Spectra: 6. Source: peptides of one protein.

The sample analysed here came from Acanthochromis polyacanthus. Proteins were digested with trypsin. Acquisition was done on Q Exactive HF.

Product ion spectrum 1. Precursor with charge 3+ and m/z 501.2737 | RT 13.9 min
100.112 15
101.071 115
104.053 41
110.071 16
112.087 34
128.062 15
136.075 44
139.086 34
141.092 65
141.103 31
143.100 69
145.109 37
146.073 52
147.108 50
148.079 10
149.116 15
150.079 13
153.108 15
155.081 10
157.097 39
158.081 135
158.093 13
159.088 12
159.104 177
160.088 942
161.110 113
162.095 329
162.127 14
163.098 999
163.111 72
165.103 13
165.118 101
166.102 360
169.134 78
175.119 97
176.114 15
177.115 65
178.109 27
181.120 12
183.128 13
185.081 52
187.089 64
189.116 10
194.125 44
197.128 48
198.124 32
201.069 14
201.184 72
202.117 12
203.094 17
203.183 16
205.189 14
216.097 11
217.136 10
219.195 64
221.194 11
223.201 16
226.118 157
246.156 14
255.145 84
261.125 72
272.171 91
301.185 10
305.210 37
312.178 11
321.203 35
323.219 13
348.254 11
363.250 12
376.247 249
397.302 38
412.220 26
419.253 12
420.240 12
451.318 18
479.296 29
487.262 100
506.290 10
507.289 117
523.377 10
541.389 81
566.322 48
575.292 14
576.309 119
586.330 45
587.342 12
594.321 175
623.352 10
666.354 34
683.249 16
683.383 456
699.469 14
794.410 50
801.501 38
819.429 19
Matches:
  (+304.21)-AMSPQPVSQPR | very high
Assignments: 101.071 -> immonium Q; 104.053 -> immonium M; 112.087 -> immonium R-NH3; 158.093 -> y1-NH3; 175.119 -> y1; 255.145 -> y2-NH3; 272.171 -> y2; 305.210 -> cleaved tag; 348.254 -> a1; 376.247 -> b1; 412.220 -> int. QPVS; 479.296 -> a2; 487.262 -> y4; 507.289 -> b2; 566.322 -> a3; 576.309 -> b3-H2O; 586.330 -> y5; 594.321 -> b3; 666.354 -> y6-NH3; 683.383 -> y6; 794.410 -> y7-NH3; 819.429 -> b5

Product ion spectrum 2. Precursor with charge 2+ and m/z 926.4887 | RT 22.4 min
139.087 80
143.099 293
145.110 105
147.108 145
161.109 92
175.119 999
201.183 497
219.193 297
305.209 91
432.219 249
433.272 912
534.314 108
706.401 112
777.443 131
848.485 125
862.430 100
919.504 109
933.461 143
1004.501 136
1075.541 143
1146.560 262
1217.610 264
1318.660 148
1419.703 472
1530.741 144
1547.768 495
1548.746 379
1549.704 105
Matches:
  (+304.21)-QTTAAAAATLSEAADR | very high
Assignments: 175.119 -> y1; 432.219 -> y4; 433.272 -> b1; 534.314 -> b2; 706.401 -> b4; 777.443 -> b5; 848.485 -> b6; 862.430 -> y8; 919.504 -> b7; 933.461 -> y9; 1004.501 -> y10; 1075.541 -> y11; 1146.560 -> y12; 1217.610 -> y13; 1318.660 -> y14; 1419.703 -> y15

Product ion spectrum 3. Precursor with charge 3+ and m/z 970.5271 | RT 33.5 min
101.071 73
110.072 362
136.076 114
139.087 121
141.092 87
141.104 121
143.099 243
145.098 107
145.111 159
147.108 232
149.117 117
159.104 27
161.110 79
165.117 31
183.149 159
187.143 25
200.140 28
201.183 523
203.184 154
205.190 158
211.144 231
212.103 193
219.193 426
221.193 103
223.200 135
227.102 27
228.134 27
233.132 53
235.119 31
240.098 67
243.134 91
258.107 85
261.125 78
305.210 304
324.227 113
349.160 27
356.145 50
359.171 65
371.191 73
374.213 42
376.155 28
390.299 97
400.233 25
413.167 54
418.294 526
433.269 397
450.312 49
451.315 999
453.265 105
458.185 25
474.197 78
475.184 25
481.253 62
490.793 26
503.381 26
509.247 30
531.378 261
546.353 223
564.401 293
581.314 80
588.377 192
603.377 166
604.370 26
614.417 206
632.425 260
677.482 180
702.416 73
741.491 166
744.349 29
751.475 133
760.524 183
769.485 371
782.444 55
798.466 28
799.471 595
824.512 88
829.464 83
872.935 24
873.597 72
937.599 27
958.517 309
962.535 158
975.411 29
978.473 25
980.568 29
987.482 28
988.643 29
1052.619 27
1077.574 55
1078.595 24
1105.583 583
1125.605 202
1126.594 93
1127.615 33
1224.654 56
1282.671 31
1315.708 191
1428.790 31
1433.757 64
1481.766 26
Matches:
  (+304.21)-QLGPEEFPLIEQVYYPNHK(+304.21) | very high
Assignments: 101.071 -> immonium Q; 110.072 -> immonium H; 136.076 -> immonium Y; 305.210 -> cleaved tag; 324.227 -> int. PLI; 349.160 -> int. PNH; 356.145 -> int. PEE; 371.191 -> int. IEQ; 400.233 -> y4²⁺; 413.167 -> int. GPEE; 433.269 -> b1; 451.315 -> y1; 453.265 -> int. PLIE; 546.353 -> b2; 588.377 -> y2; 603.377 -> b3; 702.416 -> y3; 782.444 -> y4-NH3; 799.471 -> y4; 829.464 -> b5; 958.517 -> b6; 962.535 -> y5; 1105.583 -> b7; 1125.605 -> y6; 1224.654 -> y7; 1315.708 -> b9; 1428.790 -> b10; 1481.766 -> y9

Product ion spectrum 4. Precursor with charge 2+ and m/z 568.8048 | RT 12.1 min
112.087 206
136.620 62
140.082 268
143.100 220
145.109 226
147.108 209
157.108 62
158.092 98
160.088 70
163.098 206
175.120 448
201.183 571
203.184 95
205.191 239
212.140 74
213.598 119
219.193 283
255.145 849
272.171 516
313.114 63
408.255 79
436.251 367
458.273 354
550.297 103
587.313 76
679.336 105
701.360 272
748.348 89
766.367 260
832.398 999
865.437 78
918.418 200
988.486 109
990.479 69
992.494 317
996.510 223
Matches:
  (+304.21)-MNESVPR | very high
Assignments: 112.087 -> immonium R-NH3; 157.108 -> y1-H2O; 158.092 -> y1-NH3; 175.120 -> y1; 255.145 -> y2-NH3; 272.171 -> y2; 408.255 -> a1; 436.251 -> b1; 458.273 -> y4; 550.297 -> b2; 587.313 -> y5; 679.336 -> b3; 701.360 -> y6; 748.348 -> b4-H2O; 766.367 -> b4; 865.437 -> b5

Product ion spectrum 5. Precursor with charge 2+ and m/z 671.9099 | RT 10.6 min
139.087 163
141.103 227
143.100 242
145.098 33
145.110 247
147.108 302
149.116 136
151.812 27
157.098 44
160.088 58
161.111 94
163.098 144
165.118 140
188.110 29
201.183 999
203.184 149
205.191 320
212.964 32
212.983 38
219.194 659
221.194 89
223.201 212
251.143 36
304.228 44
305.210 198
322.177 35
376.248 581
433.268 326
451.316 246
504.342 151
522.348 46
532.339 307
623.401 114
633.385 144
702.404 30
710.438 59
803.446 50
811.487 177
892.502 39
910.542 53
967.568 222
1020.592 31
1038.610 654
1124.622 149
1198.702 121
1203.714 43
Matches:
  (+304.21)-AGVTSTAK(+304.21) | very high
Assignments: 305.210 -> cleaved tag; 376.248 -> b1; 433.268 -> b2; 451.316 -> y1; 504.342 -> a3; 522.348 -> y2; 532.339 -> b3; 623.401 -> y3; 633.385 -> b4; 702.404 -> b5-H2O; 710.438 -> y4; 803.446 -> b6-H2O; 811.487 -> y5; 892.502 -> b7; 910.542 -> y6; 967.568 -> y7

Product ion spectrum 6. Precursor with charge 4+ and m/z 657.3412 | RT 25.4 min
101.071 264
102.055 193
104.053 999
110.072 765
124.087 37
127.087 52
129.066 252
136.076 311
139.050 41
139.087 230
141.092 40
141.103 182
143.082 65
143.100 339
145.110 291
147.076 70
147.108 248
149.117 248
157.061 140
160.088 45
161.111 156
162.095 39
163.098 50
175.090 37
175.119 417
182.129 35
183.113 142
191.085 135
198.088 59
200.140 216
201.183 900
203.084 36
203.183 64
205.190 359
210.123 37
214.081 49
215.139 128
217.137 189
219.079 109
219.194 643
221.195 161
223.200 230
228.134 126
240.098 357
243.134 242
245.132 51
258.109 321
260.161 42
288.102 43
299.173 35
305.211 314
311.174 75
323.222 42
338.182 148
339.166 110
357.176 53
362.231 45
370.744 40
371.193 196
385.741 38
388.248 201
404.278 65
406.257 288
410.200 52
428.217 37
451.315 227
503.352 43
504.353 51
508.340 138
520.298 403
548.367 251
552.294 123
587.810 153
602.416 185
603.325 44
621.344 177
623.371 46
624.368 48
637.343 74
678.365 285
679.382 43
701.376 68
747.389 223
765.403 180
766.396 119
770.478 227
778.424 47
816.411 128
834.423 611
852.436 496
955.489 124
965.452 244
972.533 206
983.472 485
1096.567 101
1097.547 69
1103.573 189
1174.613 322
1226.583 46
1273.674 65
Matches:
  (+304.21)-TNTGSSMLEQVAMSDK(+304.21)YR | very high
Assignments: 101.071 -> immonium Q; 102.055 -> immonium E; 104.053 -> immonium M; 136.076 -> immonium Y; 175.119 -> y1; 305.211 -> cleaved tag; 338.182 -> y2; 339.166 -> int. EQV-H2O; 357.176 -> int. EQV; 371.193 -> int. LEQ; 385.741 -> y3²⁺; 406.257 -> b1; 520.298 -> b2; 552.294 -> y6²⁺; 587.810 -> y7²⁺; 603.325 -> b3-H2O; 621.344 -> b3; 637.343 -> y8²⁺; 678.365 -> b4; 701.376 -> y9²⁺; 747.389 -> b5-H2O; 765.403 -> b5; 770.478 -> y3; 834.423 -> b6-H2O; 852.436 -> b6; 965.452 -> b7-H2O; 972.533 -> y5; 983.472 -> b7; 1096.567 -> b8; 1103.573 -> y6; 1174.613 -> y7; 1273.674 -> y8

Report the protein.
Synapsin-1 (A0A3Q1FM25).

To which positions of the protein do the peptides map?
QTTAAAAATLSEAADR (75-90), AGVTSTAK (91-98), QLGPEEFPLIEQVYYPNHK (222-240), TNTGSSMLEQVAMSDKYR (321-338), MNESVPR (398-404), AMSPQPVSQPR (422-432).

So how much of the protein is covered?
Residue count: 79 covered of 624 total (13%).